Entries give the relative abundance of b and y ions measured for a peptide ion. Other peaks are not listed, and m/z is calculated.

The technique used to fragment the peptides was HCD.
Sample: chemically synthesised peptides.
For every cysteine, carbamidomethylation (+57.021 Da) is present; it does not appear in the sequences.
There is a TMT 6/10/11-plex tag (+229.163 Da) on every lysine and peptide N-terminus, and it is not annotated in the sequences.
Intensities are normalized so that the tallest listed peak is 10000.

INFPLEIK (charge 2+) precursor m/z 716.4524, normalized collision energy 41
343.254|5400 = b(1);
376.276|6001 = y(1);
414.773|100 = y(5)(2+);
457.297|10000 = b(2);
489.360|4600 = y(2);
604.366|4600 = b(3);
618.402|2800 = y(3);
701.418|500 = b(4);
731.486|1200 = y(4);
814.502|1200 = b(5);
828.539|7002 = y(5);
943.545|2300 = b(6);
975.608|1300 = y(6);
1056.629|500 = b(7);
1089.651|1200 = y(7)

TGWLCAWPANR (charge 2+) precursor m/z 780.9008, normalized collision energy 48
175.119|7598 = y(1);
289.162|1100 = y(2);
331.218|4600 = b(1);
360.199|500 = y(3);
388.239|7300 = b(2);
457.252|5200 = y(4);
574.319|10000 = b(3);
643.331|1100 = y(5);
687.403|5200 = b(4);
714.368|900 = y(6);
847.433|3899 = b(5);
874.399|500 = y(7);
918.471|900 = b(6);
987.483|300 = y(8);
1230.584|300 = y(10)

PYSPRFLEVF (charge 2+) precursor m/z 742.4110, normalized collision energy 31
166.086|900 = y(1);
265.155|800 = y(2);
415.740|1200 = b(5)(2+);
489.274|600 = b(6)(2+);
490.286|1000 = b(2);
545.816|600 = b(7)(2+);
577.318|2100 = b(3);
610.337|10000 = b(8)(2+);
659.871|5400 = b(9)(2+);
830.472|300 = b(5);
907.504|1600 = y(7);
994.536|1000 = y(8);
1157.599|1200 = y(9);
1219.667|1100 = b(8)

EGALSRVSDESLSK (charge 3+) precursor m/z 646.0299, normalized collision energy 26
359.213|500 = b(1);
376.276|500 = y(1);
422.248|700 = b(6)(2+);
463.308|1000 = y(2);
471.782|200 = b(7)(2+);
487.271|100 = b(3);
515.298|200 = b(8)(2+);
572.812|10000 = b(9)(2+);
576.392|500 = y(3);
600.355|300 = b(4);
637.333|1899 = b(10)(2+);
663.424|1400 = y(4);
680.849|400 = b(11)(2+);
687.387|200 = b(5);
725.409|200 = y(11)(2+);
737.391|400 = b(12)(2+);
760.928|100 = y(12)(2+);
780.907|200 = b(13)(2+);
789.438|1100 = y(13)(2+);
792.466|3601 = y(5);
907.493|100 = y(6);
994.525|200 = y(7);
1093.594|200 = y(8)

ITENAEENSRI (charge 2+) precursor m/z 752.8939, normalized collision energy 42
132.102|500 = y(1);
288.203|1100 = y(2);
343.254|10000 = b(1);
375.235|2000 = y(3);
444.302|3999 = b(2);
489.278|4800 = y(4);
573.345|6099 = b(3);
618.321|3899 = y(5);
687.387|9600 = b(4);
747.363|700 = y(6);
758.425|6201 = b(5);
818.400|1500 = y(7);
887.467|6499 = b(6);
932.443|3501 = y(8);
1016.510|2300 = b(7);
1061.486|1500 = y(9);
1130.553|800 = b(8);
1162.533|5498 = y(10);
1217.585|1700 = b(9)

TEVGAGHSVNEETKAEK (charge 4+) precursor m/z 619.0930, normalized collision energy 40
331.218|500 = b(1);
376.276|2600 = y(1);
441.238|2400 = b(7)(2+);
460.260|2100 = b(2);
467.310|400 = y(4)(2+);
484.754|2300 = b(8)(2+);
505.318|900 = y(2);
517.834|1400 = y(5)(2+);
559.329|1000 = b(3);
576.355|1100 = y(3);
582.355|1400 = y(6)(2+);
591.309|300 = b(10)(2+);
616.350|2800 = b(4);
620.007|900 = y(13)(3+);
646.877|1400 = y(7)(2+);
687.387|3701 = b(5);
703.898|3799 = y(8)(2+);
744.409|10000 = b(6);
753.432|3000 = y(9)(2+);
796.948|3501 = y(10)(2+);
881.468|300 = b(7);
1007.552|300 = y(15)(2+)

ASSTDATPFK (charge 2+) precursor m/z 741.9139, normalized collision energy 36
301.207|2500 = b(1);
376.276|3501 = y(1);
388.239|1300 = b(2);
475.271|1000 = b(3);
523.344|600 = y(2);
576.319|700 = b(4);
620.397|10000 = y(3);
691.346|7598 = b(5);
721.445|2100 = y(4);
762.383|3000 = b(6);
792.482|4099 = y(5);
863.431|5400 = b(7);
907.509|800 = y(6);
1008.556|600 = y(7);
1095.588|600 = y(8);
1107.552|700 = b(9);
1182.620|1200 = y(9)

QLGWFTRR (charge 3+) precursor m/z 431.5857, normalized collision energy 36
120.081|4299 = imm F;
175.119|5400 = y(1);
216.638|400 = y(3)(2+);
290.172|800 = y(4)(2+);
331.220|200 = y(2);
358.229|7998 = b(1);
383.211|600 = y(5)(2+);
411.722|800 = y(6)(2+);
432.268|1100 = y(3);
468.264|1300 = y(7)(2+);
471.313|3401 = b(2);
528.334|10000 = b(3);
579.336|1000 = y(4);
714.414|2200 = b(4);
765.415|200 = y(5);
822.437|600 = y(6);
861.482|600 = b(5);
935.521|600 = y(7);
962.530|300 = b(6)

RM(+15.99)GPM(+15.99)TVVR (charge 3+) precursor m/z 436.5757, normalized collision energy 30
175.119|10000 = y(1);
187.132|200 = y(3)(2+);
193.639|1600 = b(1)(2+);
237.655|300 = y(4)(2+);
267.157|700 = b(2)(2+);
274.187|2300 = y(2);
295.668|600 = b(3)(2+);
359.699|1400 = y(6)(2+);
373.256|6899 = y(3);
386.271|300 = b(1);
417.712|500 = b(5)(2+);
468.236|1400 = b(6)(2+);
474.303|7100 = y(4);
517.770|2400 = b(7)(2+);
533.307|200 = b(2);
567.304|1400 = b(8)(2+);
621.339|1000 = y(5);
718.392|600 = y(6);
775.413|1700 = y(7)

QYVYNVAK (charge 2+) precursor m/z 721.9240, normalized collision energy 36
358.229|10000 = b(1);
376.276|5898 = y(1);
447.313|6299 = y(2);
521.292|8398 = b(2);
546.381|2500 = y(3);
620.361|7202 = b(3);
660.424|4099 = y(4);
783.424|3701 = b(4);
823.488|7700 = y(5);
897.467|5898 = b(5);
922.556|3799 = y(6);
996.535|3999 = b(6);
1067.572|2800 = b(7);
1085.619|5601 = y(7)

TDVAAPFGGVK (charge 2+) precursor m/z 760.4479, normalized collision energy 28
331.218|1801 = b(1);
376.276|4299 = y(1);
417.258|200 = y(6)(2+);
446.245|8999 = b(2);
452.776|200 = y(7)(2+);
475.344|600 = y(2);
532.366|1000 = y(3);
545.313|3799 = b(3);
589.387|2000 = y(4);
616.350|6099 = b(4);
687.387|9600 = b(5);
736.456|500 = y(5);
784.440|300 = b(6);
833.508|10000 = y(6);
904.545|2500 = y(7);
931.509|500 = b(7);
975.582|2000 = y(8);
988.530|200 = b(8);
1045.552|400 = b(9);
1074.651|1801 = y(9);
1144.620|700 = b(10);
1189.678|600 = y(10)

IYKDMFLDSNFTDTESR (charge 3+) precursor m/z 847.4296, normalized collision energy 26
175.119|600 = y(1);
262.151|3799 = y(2);
343.254|1400 = b(1);
432.291|400 = b(3)(2+);
489.805|8599 = b(4)(2+);
492.241|5000 = y(4);
555.325|1700 = b(5)(2+);
607.268|300 = y(5);
628.859|3101 = b(6)(2+);
685.401|2800 = b(7)(2+);
708.316|800 = y(6);
742.915|10000 = b(8)(2+);
786.431|800 = b(9)(2+);
843.452|2000 = b(10)(2+);
855.384|600 = y(7);
916.987|1100 = b(11)(2+);
1025.024|4399 = b(13)(2+);
1056.459|3000 = y(9);
1099.517|700 = y(16)(2+);
1140.069|2000 = b(15)(2+);
1171.486|900 = y(10);
1183.585|500 = b(16)(2+);
1284.570|600 = y(11);
1431.639|300 = y(12);
1562.679|500 = y(13)

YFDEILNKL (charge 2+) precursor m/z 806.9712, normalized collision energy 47
393.234|6001 = b(1);
489.360|1801 = y(2);
540.302|1600 = b(2);
603.403|2100 = y(3);
655.329|10000 = b(3);
716.487|1100 = y(4);
784.371|6499 = b(4);
829.571|300 = y(5);
897.456|1300 = b(5);
958.613|200 = y(6);
1010.540|500 = b(6);
1073.640|100 = y(7);
1124.583|200 = b(7)